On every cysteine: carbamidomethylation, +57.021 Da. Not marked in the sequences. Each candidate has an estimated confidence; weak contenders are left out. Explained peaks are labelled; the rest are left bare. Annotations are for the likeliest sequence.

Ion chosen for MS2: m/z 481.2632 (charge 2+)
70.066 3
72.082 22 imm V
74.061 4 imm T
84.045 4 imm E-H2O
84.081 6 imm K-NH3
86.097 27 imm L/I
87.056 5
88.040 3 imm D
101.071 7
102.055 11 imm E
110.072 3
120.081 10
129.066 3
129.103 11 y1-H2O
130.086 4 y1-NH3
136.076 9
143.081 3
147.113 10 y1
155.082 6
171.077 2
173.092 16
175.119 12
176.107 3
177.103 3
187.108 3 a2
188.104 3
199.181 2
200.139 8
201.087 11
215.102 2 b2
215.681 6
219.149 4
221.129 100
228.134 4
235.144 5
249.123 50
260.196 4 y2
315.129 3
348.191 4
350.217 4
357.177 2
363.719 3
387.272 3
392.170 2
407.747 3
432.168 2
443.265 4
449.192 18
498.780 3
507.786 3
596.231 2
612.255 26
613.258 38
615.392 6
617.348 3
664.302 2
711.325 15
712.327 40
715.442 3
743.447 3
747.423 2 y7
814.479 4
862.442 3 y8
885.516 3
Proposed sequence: VDETVASIK
Match confidence: good
Close rivals: none close
Chemical formula: C41H72N10O16
Theoretical neutral mass: 960.5128 Da
Precursor mass error: -1.0 ppm
Bond coverage: 4 of 8
Protein match: Uncharacterized protein (Esi_0283_0013, D8LK88)
Residues: 296-304
Protein's organism: Ectocarpus siliculosus
Stretches of unproven order: E3-S7

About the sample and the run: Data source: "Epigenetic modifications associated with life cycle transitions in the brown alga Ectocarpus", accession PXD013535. In terms of species, the sample is from Ectocarpus siliculosus. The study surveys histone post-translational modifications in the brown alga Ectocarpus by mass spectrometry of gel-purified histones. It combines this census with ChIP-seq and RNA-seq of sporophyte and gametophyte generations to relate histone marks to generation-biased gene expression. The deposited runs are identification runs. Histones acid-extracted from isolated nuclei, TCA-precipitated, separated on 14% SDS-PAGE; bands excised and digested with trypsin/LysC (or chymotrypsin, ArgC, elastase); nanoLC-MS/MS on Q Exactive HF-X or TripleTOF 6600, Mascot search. The sample: strain: Ec32; material: histones from isolated nuclei; extract: acid-extracted histones, SDS-PAGE gel band, protease digest. Proteolytic enzyme: trypsin. Instrument and fragmentation method: Q Exactive HF-X, HCD.